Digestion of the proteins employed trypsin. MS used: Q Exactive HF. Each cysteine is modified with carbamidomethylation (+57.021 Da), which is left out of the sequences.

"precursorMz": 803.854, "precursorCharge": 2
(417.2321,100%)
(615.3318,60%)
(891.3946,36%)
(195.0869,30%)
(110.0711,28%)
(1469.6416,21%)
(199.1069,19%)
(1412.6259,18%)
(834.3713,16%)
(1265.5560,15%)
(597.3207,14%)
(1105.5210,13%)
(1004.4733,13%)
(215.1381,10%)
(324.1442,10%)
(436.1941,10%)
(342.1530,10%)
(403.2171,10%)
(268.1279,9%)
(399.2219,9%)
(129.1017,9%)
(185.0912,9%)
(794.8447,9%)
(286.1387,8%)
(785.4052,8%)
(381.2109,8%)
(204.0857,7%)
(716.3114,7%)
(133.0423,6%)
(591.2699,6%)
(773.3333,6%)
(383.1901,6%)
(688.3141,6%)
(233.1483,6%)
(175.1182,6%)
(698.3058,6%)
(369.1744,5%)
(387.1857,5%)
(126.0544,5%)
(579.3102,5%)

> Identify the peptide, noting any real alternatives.
HGFCTLGPSVDCTR, 0.90

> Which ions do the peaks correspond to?
immonium H = 110.0711, immonium C(cam) = 133.0423, y1 = 175.1182, internal PS = 185.0912, b2 = 195.0869, internal TL = 215.1381, b3-18 = 324.1442, b3 = 342.1530, y3 = 436.1941, a6 = 688.3141, b6-18 = 698.3058, b6 = 716.3114, b7 = 773.3333, p-18^2+ = 794.8447, y7 = 834.3713, y8 = 891.3946, y9 = 1004.4733, y10 = 1105.5210, y11 = 1265.5560, y12 = 1412.6259, y13 = 1469.6416

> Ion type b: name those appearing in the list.
b2, b3, b6 and b7.

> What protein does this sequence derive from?
Uncharacterized protein LOC116288363 (LOC116288363, A0A6P8H3P5, Actinia tenebrosa), residues 178 to 191.

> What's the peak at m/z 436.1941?
That peak, m/z 436.1941, is y3: the last 3 residues (CTR), charge 1+.

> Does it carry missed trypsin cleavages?
There are none.